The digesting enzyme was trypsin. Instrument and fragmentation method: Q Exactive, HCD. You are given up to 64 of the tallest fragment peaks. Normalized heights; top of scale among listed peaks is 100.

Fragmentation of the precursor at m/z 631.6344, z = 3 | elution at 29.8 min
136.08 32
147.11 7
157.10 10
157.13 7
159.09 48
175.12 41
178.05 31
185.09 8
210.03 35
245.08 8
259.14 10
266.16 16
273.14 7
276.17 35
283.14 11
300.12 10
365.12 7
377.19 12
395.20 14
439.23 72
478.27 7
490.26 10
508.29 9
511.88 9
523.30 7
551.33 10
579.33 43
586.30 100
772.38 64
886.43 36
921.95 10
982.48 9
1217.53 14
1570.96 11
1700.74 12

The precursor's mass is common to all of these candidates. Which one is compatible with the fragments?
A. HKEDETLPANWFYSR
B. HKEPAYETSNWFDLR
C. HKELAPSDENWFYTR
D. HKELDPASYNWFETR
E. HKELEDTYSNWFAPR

HKELAPSDENWFYTR, candidate C.

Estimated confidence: very strong
Identified fragments: 586.30 (y4) | 439.23 (y3) | 772.38 (y5) | 159.09 (Imm-W) | 579.33 (b5) | 175.12 (y1) | 886.43 (y6) | 276.17 (y2) | 136.08 (Imm-Y) | 266.16 (b2) | 1217.53 (y9) | 395.20 (b3) | 377.19 (b3-H2O) | 300.12 (int(PSD)) | 259.14 (y2-NH3) | 551.33 (a5) | 157.10 (int(PS-CO)) | 508.29 (b4) | 185.09 (int(PS)) | 245.08 (int(DE))